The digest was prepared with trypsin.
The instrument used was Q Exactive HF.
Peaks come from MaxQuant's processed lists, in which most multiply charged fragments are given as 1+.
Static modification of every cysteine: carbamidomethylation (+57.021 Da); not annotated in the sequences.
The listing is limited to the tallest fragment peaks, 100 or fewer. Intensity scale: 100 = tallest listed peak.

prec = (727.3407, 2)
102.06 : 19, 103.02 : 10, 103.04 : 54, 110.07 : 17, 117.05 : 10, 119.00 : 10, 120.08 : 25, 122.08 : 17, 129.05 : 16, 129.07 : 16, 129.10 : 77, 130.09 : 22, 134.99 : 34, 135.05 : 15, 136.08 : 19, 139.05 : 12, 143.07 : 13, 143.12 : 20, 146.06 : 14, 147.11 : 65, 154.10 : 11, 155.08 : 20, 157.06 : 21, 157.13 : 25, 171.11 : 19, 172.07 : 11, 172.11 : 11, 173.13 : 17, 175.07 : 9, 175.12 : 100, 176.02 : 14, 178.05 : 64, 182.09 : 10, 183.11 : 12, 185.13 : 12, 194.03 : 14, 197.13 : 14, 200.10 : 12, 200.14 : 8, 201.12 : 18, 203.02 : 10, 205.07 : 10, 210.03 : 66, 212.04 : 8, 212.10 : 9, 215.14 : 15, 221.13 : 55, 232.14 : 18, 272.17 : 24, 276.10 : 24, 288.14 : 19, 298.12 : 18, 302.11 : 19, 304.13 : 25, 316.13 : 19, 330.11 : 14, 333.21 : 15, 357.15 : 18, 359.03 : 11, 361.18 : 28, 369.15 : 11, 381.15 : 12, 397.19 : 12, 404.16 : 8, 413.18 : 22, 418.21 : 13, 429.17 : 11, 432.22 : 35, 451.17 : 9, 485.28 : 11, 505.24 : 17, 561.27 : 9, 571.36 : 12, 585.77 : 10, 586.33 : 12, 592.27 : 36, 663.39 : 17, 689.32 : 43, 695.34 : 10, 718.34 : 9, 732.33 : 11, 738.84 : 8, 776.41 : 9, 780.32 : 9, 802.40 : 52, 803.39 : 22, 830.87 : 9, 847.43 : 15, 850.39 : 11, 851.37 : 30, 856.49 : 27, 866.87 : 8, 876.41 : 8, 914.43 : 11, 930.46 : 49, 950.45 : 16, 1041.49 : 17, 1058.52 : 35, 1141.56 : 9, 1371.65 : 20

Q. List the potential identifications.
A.
* TFM[Oxidation]QQLQEAGER	0.99

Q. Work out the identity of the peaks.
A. {"immonium E": 102.06, "immonium F": 120.08, "y(1)": 175.12, "a(2)": 221.13, "y(3)": 361.18, "int(M[Oxidation]QQ)": 404.16, "y(4)": 432.22, "y(5)": 561.27, "y(6)": 689.32, "prec-CH4SO^2+": 695.34, "y(7)": 802.40, "y(8)": 930.46, "y(9)-NH3": 1041.49, "y(9)": 1058.52, "y(10)-CH4SO": 1141.56}